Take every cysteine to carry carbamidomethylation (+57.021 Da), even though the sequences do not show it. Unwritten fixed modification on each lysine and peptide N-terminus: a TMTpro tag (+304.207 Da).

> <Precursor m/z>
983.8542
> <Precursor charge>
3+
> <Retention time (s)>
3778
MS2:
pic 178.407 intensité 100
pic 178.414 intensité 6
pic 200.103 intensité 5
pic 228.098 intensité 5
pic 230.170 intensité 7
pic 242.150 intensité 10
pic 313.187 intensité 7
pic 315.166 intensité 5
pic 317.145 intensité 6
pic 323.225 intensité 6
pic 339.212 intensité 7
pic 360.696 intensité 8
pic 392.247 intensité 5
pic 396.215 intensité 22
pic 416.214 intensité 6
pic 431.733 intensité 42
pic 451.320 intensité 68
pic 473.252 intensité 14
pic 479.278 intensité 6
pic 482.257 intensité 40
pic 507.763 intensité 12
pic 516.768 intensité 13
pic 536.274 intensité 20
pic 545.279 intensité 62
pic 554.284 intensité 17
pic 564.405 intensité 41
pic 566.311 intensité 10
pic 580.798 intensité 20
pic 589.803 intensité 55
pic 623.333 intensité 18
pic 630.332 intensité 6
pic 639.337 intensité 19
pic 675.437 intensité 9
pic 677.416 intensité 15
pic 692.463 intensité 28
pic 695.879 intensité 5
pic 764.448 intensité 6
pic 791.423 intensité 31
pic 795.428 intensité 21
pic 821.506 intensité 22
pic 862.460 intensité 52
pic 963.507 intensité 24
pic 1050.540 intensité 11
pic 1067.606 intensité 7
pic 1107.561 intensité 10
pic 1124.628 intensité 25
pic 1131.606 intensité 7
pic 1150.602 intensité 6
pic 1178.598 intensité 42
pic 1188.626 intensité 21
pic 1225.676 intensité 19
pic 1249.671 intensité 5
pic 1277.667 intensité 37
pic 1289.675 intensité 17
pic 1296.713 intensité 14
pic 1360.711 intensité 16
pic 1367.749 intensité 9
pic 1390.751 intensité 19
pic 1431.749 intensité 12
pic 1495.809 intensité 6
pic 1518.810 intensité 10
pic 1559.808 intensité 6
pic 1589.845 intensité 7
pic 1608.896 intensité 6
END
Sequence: SSSGPAATSGAVLQAATGM[Oxidation]YEQLK
Assignment confidence: 99%
Elemental formula: C114[13C]14H211N29[15N]4O43S | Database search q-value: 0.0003 | Protein's organism: Homo sapiens | Measured neutral mass: 2948.541 Da | Cleavage: one end was not made by the enzyme
Assignments:
ion	m/z
internal QA	200.103
internal LQ	242.150
internal LQA	313.187
internal SGAV	315.166
internal ATSG	317.145
b(1)	392.247
y(1)	451.320
b(2)	479.278
y(2)	564.405
b(3)	566.311
b(4)	623.333
y(3)-NH3	675.437
y(3)	692.463
b(6)	791.423
y(4)	821.506
b(7)	862.460
b(8)	963.507
b(9)	1050.540
y(6)-CH4SO	1067.606
b(10)	1107.561
y(7)-CH4SO	1124.628
y(6)	1131.606
a(11)	1150.602
b(11)	1178.598
y(7)	1188.626
y(8)-CH4SO	1225.676
a(12)	1249.671
b(12)	1277.667
y(8)	1289.675
y(9)-CH4SO	1296.713
y(9)	1360.711
y(10)-CH4SO	1367.749
b(13)	1390.751
y(10)	1431.749
y(11)-CH4SO	1495.809
b(14)	1518.810
y(11)	1559.808
b(15)	1589.845
y(12)-CH4SO	1608.896

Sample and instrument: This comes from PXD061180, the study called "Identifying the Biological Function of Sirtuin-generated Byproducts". Biological source: Homo sapiens. Experimental condition: strain: HCT116; material: cell lysate; extract: soluble fraction after 48-58 °C heat gradient; multiplexed treatments: water control, O-acetyl-ADP-ribose, ADP-ribose, nicotinamide, NAD, AMP (1 mM each). Proteins were proteolysed with trypsin. Which instrument and fragmentation? Orbitrap Fusion Lumos and HCD.